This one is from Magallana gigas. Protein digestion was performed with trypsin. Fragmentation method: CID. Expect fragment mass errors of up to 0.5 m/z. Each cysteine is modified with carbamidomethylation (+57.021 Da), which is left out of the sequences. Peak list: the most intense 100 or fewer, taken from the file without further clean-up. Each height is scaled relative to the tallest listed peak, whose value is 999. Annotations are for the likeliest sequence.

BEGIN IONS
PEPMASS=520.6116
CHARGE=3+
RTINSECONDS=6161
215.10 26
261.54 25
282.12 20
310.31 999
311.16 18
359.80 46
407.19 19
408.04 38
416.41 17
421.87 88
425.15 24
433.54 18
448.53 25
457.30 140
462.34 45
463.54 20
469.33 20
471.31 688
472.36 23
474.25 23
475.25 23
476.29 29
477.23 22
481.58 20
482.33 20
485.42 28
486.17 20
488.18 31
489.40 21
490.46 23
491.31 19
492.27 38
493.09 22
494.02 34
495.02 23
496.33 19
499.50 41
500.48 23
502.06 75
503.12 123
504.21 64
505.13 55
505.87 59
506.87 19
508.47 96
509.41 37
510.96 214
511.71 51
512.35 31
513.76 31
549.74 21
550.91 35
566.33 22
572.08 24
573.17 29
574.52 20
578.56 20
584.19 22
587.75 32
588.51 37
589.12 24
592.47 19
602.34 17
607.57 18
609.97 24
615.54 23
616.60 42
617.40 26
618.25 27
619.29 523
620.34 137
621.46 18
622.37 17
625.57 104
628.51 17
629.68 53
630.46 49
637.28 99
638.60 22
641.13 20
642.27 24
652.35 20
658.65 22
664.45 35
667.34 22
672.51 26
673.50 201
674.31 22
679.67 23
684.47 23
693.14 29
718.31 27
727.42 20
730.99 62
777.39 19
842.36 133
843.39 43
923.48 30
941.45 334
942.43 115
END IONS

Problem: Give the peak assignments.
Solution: y3 +SYR 425.15, y5 +PP 619.29, y5 2+ 310.31, y6 +V 718.31, y11 2+ 673.50, b2 +VD 215.10, b7 842.36, b7 2+ 421.87, b8 +V 941.45, b8 2+ 471.31, b9-H2O 2+ 510.96, y5 13C 620.34, b7 13C 843.39, b8 13C 942.43

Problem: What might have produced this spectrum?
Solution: VDLYHTLVPPSYR
Confidence: near certain
Could also be: none close

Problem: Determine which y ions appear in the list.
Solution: y3, y5, y6 and y11.

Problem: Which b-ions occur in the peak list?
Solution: b2, b7 and b8.

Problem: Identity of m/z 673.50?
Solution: Identity of m/z 673.50: y11 2+ - the last 11 residues (LYHTLVPPSYR), charge 2+.